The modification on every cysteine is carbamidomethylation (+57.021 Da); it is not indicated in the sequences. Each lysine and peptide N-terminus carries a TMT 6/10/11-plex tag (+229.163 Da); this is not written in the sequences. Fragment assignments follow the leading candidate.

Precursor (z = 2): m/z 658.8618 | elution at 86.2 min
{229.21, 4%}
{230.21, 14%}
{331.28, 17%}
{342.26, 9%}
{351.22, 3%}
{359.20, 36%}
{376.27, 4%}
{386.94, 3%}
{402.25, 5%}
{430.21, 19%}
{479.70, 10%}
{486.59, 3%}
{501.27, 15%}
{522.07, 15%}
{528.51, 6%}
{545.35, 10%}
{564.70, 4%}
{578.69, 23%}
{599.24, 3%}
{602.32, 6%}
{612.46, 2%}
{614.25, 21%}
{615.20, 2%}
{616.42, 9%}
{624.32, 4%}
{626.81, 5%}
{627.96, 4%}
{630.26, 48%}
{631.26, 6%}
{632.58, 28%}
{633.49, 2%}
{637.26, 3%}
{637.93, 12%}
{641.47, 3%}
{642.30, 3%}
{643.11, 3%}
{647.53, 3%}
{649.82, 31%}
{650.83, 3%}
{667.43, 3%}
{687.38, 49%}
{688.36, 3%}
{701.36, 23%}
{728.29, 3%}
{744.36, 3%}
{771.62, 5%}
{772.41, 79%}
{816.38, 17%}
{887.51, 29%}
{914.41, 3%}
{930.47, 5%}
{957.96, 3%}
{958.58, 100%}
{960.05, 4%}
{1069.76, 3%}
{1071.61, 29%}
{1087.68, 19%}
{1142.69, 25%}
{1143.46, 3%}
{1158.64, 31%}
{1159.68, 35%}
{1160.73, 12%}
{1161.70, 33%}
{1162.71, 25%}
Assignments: y(4) (545.35), y(5) +A (616.42), y(6) +A (687.38), y(7) +E (816.38), y(8) +A (887.51), y(9) +A (958.58), y(9)^2 (479.70), b(2) +EA (430.21), b(3) +A (501.27), b(4) +E (630.26), b(5) +A (701.36), b(6) +A (772.41), b(8) +WL (1071.61), b(9) +A (1142.69), y(2)-17 (229.21), y(3)-17 (342.26), y(5)-17 (599.24), a(1) (331.28), a(2) (402.25), a(4) (602.32), a(6) (744.36), a(7) (930.47), y(3) or b(1) (359.20), precursor-18^2 (649.82), b(4)+i (631.26), y(6)+i (688.36)
Candidate: EAAEAAWLAR
P(correct): 99%
Precursor error: +0.2 ppm
Share of listed intensity explained: 63%
Backbone bonds with an ion: 8 of 9
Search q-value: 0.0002
Neutral mass: 1315.709 Da
Order not shown by the fragments: W7-L8

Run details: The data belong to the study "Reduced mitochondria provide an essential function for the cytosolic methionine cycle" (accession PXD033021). The biological material was derived from Paratrimastix pyriformis. Sample details: material: cells; tmt channels: differential centrifugation subcellular fractions (LOPIT). Proteolysis: trypsin. The measurements used Orbitrap Fusion as the mass spectrometer and CID for fragmentation. Fragment m/z values are accurate only to about 0.5.